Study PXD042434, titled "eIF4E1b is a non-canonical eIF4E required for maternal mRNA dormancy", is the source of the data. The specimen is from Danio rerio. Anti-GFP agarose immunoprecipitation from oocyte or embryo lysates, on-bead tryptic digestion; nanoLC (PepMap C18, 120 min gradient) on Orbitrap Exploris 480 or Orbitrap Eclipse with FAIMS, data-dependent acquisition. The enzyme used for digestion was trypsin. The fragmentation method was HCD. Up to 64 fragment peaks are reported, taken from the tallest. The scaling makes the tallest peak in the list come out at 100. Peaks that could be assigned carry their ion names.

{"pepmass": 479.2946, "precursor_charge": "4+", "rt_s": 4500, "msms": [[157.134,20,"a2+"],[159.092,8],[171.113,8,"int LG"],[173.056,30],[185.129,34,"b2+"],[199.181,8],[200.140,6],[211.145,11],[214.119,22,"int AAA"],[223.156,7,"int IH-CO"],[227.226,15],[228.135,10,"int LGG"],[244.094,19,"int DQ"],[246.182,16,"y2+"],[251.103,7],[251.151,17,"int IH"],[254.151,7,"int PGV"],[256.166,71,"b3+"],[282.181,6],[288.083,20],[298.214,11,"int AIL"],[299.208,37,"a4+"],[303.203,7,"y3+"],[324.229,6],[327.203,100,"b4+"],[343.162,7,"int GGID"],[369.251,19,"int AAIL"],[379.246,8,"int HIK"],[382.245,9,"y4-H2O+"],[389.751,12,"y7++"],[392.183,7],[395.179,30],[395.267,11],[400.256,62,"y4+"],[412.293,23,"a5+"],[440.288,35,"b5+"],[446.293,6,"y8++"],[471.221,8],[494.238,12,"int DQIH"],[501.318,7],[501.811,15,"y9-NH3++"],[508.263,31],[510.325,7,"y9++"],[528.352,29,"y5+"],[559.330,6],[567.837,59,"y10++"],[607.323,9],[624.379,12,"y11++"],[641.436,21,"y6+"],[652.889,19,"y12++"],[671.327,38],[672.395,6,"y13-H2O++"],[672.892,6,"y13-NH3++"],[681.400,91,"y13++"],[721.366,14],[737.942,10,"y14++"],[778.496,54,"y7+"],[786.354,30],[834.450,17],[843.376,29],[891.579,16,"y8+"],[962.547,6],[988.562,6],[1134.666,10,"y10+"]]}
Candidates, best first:
1. LAAAILGGIDQIHIKPGVK (confidence 0.99)
Mass error: +1.6 ppm
Cleavages seen: 16 of 18
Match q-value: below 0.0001
Protein's organism: Danio rerio
Neutral mass: 1913.149 Da
Residues the ladder does not order: L1-A2, V18-K19